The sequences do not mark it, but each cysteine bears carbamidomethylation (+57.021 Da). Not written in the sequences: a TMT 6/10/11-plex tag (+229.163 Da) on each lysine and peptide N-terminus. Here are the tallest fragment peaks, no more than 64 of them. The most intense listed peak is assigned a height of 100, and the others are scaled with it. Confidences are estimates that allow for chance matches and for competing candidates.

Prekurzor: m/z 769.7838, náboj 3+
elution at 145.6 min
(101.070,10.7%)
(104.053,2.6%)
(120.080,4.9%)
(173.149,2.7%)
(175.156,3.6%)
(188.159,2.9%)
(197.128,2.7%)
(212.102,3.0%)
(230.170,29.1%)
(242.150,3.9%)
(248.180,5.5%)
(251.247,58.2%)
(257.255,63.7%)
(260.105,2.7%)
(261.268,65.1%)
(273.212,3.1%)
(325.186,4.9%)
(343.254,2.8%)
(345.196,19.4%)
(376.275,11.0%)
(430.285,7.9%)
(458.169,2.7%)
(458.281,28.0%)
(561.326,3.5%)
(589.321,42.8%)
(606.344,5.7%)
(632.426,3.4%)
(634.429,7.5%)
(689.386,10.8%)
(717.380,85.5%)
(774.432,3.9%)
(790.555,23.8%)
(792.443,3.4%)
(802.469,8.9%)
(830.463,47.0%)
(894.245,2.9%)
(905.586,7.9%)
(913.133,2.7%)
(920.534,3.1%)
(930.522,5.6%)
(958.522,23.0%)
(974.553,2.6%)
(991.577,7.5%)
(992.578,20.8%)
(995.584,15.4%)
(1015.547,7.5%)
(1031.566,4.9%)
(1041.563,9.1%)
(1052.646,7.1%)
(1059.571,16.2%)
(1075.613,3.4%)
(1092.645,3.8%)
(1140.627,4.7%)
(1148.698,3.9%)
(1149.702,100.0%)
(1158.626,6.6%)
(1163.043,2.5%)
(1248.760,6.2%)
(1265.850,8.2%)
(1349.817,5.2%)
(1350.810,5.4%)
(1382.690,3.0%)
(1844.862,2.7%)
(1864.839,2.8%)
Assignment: DLMQLQTVPFDGKK (0.99)
Modifications: only the fixed ones
Precursor error: +0.8 ppm
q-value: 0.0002
From protein: Myosin heavy chain 6/7 (MGAL_10B051510, A0A8B6GIC2)
Species: Mytilus galloprovincialis
Precursor neutral mass: 2306.330 Da
Residues the ladder does not order: G12-K13
Peak annotations:
376.275  y1
790.555  y3
905.586  y4
1052.646  y5
1149.702  y6
1248.760  y7
1349.817  y8
345.196  b1
458.281  b2
589.321  b3
717.380  b4
830.463  b5
958.522  b6
1059.571  b7
1041.563  b7-H2O
1140.627  b8-H2O
430.285  a2
561.326  a3
689.386  a4
802.469  a5
930.522  a6
197.128  VP internal
242.150  QL internal
260.105  MQ internal
774.432  PFDGK internal
101.070  Q immonium
104.053  M immonium
120.080  F immonium
230.170  whole tag
1350.810  y8 isotope

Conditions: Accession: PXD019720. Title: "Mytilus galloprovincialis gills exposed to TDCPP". The biological material was derived from Mytilus galloprovincialis. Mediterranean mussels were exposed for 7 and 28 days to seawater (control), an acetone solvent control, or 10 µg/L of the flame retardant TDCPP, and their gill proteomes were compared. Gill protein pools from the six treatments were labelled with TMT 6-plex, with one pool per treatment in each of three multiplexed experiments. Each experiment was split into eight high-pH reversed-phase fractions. Sample details: run type: fraction series; material: gills; mixed conditions: control, solvent control (acetone) and TDCPP 10 µg/L at 7 and 28 days; extract: high pH reversed-phase peptide fraction; fraction: fraction 7. enzyme=trypsin. Mass spectrometer: LTQ Orbitrap Elite.